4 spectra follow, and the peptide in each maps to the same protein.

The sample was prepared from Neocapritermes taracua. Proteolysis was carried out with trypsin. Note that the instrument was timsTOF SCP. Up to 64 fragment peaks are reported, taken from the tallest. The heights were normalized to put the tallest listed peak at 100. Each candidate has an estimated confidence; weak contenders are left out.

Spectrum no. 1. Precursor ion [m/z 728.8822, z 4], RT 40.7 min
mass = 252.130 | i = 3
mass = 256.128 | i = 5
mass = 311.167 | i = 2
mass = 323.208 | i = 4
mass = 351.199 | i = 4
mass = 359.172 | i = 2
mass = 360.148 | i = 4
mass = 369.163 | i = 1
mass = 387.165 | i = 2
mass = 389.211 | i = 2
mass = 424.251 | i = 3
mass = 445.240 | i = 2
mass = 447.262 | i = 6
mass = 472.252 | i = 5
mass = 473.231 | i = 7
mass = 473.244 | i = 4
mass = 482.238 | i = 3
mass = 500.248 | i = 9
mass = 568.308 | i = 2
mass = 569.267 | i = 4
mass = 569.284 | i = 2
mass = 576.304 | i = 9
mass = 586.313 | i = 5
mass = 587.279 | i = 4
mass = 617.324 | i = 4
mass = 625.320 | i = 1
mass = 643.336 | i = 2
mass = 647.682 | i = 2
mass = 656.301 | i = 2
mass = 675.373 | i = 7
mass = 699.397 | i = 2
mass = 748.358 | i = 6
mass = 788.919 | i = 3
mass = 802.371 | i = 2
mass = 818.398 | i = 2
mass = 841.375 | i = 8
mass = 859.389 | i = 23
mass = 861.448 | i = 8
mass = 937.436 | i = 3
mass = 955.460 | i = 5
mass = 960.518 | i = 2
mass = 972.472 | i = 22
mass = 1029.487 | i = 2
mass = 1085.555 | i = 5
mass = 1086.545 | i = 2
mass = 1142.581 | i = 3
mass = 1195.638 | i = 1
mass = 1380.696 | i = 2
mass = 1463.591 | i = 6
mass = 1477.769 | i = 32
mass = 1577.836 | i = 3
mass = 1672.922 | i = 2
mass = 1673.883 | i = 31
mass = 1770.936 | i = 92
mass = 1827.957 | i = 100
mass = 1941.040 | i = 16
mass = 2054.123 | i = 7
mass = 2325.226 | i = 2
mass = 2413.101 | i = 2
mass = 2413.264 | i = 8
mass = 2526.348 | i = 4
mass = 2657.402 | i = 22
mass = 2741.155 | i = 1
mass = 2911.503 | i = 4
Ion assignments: y16 = 1827.957; y15 = 1770.936; y12 = 1477.769; y14 = 1673.883; b9 = 859.389; b10 = 972.472; y24 = 2657.402; y17 = 1941.040; b5 = 500.248; y5 = 576.304; y7 = 861.448; b9-H2O = 841.375; y22 = 2413.264; y18 = 2054.123; y6 = 675.373; y4 = 447.262; b11 = 1085.555; b3 = 256.128; y8-NH3++ = 472.252; internal PYKEV = 617.324; internal GPPV = 351.199; y23 = 2526.348; internal SSGQ = 360.148; b6-H2O = 569.267; b6 = 587.279; b5-H2O = 482.238; b12 = 1142.581; internal GPP = 252.130; y13++ = 788.919; b4 = 387.165; internal PYK = 389.211; a4 = 359.172; y17+++ = 647.682; y8 = 960.518; b7-H2O = 656.301
Proposed peptides:
  GPTMLSSGQLIGPPVPYKEVWVESGKR - high, 99%

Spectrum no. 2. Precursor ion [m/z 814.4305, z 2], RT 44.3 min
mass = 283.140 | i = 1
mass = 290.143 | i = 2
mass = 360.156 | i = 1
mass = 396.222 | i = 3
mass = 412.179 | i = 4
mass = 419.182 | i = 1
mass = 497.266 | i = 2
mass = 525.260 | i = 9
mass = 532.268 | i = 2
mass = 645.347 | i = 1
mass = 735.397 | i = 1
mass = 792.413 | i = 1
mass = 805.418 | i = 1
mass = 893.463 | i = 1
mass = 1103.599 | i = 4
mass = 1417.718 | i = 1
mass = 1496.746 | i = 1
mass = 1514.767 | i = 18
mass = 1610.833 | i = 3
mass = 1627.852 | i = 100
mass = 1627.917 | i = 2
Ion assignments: precursor = 1627.852; y13 = 1514.767; b5 = 525.260; y9 = 1103.599; internal PGQE = 412.179; b4 = 396.222; a5 = 497.266; y2 = 290.143; y4 = 532.268; y6 = 792.413; y7 = 893.463; y13-H2O = 1496.746; y5 = 645.347; precursor-H2O++ = 805.418; y3 = 419.182; y12 = 1417.718; b7 = 735.397
Proposed peptides:
  LPGQEPITFLLEDR - high, 99%

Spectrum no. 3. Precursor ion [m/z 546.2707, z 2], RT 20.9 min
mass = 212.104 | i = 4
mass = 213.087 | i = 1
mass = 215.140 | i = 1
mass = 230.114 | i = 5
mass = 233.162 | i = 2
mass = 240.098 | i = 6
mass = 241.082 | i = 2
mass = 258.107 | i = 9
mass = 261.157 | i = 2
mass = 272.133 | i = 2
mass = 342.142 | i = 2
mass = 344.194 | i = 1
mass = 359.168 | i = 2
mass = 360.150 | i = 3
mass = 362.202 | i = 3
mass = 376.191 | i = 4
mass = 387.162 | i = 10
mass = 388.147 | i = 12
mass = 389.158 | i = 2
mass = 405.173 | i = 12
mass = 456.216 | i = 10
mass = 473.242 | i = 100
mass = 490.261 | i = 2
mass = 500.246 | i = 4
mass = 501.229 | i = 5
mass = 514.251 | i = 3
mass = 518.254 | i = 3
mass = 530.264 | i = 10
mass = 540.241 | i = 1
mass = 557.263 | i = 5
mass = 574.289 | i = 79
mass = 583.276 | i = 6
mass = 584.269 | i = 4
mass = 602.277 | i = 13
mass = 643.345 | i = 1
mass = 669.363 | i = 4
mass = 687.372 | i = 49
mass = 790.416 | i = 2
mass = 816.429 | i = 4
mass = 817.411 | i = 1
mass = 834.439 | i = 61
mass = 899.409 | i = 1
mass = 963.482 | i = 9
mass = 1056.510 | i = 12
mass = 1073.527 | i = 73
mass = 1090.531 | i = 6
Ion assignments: y4 = 473.242; y5 = 574.289; y7 = 834.439; y6 = 687.372; b5-NH3 = 602.277; b3-NH3 = 388.147; b3 = 405.173; y4-NH3 = 456.216; b3-H2O = 387.162; b2 = 258.107; y8 = 963.482; b2-H2O = 240.098; a2 = 230.114; y5-NH3 = 557.263; b4-NH3 = 501.229; b4-H2O = 500.246; y6-H2O = 669.363; y7-H2O = 816.429; y3 = 376.191; b4 = 518.254; internal FLT = 362.202; b2-NH3 = 241.082; internal FL-CO = 233.162; y2-NH3 = 272.133; y3-NH3 = 359.168; internal FL = 261.157; a4 = 490.261; y7-NH3 = 817.411; internal FLT-H2O = 344.194; b8-H2O = 899.409
Proposed peptides:
  QEFLTPSNR - high, 99%

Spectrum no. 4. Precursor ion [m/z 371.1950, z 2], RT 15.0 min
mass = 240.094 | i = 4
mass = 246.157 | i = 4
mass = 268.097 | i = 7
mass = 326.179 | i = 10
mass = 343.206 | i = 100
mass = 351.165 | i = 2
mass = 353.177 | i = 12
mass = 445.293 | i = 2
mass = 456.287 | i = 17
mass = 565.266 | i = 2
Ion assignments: y3 = 343.206; y4 = 456.287; y3-NH3 = 326.179; b3-H2O = 268.097; y2 = 246.157
Proposed peptides:
  (-17.03)-QSSLPAR - high, 98%

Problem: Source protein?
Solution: Laccase BP76 (A0A0S3AND7).

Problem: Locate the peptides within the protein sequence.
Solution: QEFLTPSNR (37-45), LPGQEPITFLLEDR (242-255), GPTMLSSGQLIGPPVPYKEVWVESGKR (256-282), QSSLPAR (580-586).

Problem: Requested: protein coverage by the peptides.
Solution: 57 of 657 residues covered (9%).